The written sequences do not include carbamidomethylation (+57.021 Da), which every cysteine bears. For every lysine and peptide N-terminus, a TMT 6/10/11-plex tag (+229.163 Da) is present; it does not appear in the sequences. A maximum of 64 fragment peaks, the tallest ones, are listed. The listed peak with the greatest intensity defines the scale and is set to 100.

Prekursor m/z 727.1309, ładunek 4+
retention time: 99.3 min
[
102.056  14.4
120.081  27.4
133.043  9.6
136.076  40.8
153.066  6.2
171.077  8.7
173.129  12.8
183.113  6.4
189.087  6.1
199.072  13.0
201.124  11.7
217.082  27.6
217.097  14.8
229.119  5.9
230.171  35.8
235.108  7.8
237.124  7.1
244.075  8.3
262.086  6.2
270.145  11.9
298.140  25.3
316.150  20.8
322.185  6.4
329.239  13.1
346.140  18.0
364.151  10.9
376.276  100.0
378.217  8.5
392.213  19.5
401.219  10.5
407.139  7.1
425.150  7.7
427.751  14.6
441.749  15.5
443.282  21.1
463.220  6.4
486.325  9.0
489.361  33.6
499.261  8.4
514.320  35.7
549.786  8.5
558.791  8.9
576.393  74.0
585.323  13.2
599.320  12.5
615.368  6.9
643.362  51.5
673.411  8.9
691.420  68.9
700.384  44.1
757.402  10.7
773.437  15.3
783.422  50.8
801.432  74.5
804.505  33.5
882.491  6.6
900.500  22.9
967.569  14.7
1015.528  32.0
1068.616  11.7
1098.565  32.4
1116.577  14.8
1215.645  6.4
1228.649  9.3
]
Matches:
1. VNAEGTVDTVFSEVCTYLDSLK, 99%
Modifications: only the fixed ones
Calculated mass: 2904.4832 Da
Mass error: +3.9 ppm
Share of listed intensity explained: 87%
From protein: Adenylate kinase isoenzyme 1 (Ak1, Q9R0Y5)
Species: Mus musculus
Precursor neutral mass: 2904.494 Da
Peak identities:
[
102.056  14.4 [Imm-E]
120.081  27.4 [Imm-F]
133.043  9.6 [Imm-C(cam)]
136.076  40.8 [Imm-Y]
153.066  6.2 [?]
171.077  8.7 [?]
173.129  12.8 [internal TV-28]
183.113  6.4 [internal TV-18]
189.087  6.1 [internal DT-28]
199.072  13.0 [internal DT-18]
201.124  11.7 [internal TV]
217.082  27.6 [internal DT]
217.097  14.8 [internal FS-18]
229.119  5.9 [internal EV]
230.171  35.8 [tag ion]
235.108  7.8 [internal FS]
237.124  7.1 [?]
244.075  8.3 [internal CT-18]
262.086  6.2 [internal CT]
270.145  11.9 [?]
298.140  25.3 [internal TVD-18]
316.150  20.8 [internal TVD]
322.185  6.4 [?]
329.239  13.1 [b1]
346.140  18.0 [internal FSE-18]
364.151  10.9 [internal FSE]
376.276  100.0 [y1]
378.217  8.5 [?]
392.213  19.5 [?]
401.219  10.5 [?]
407.139  7.1 [internal CTY-18]
425.150  7.7 [internal CTY]
427.751  14.6 [?]
441.749  15.5 [?]
443.282  21.1 [b2]
463.220  6.4 [internal DTVF]
486.325  9.0 [a3]
489.361  33.6 [y2]
499.261  8.4 [?]
514.320  35.7 [b3]
549.786  8.5 [?]
558.791  8.9 [?]
576.393  74.0 [y3]
585.323  13.2 [?]
599.320  12.5 [?]
615.368  6.9 [a4]
643.362  51.5 [b4]
673.411  8.9 [y4-18]
691.420  68.9 [y4]
700.384  44.1 [b5]
757.402  10.7 [?]
773.437  15.3 [a6]
783.422  50.8 [b6-18]
801.432  74.5 [b6]
804.505  33.5 [y5]
882.491  6.6 [b7-18]
900.500  22.9 [b7]
967.569  14.7 [y6]
1015.528  32.0 [b8]
1068.616  11.7 [y7]
1098.565  32.4 [b9-18]
1116.577  14.8 [b9]
1215.645  6.4 [b10]
1228.649  9.3 [y8]
]

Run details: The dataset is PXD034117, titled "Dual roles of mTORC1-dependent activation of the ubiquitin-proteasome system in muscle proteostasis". Sample organism: Mus musculus. Conditions of this sample: material: skeletal muscle. Proteins were subjected to digestion with trypsin. MS instrument: Q Exactive HF.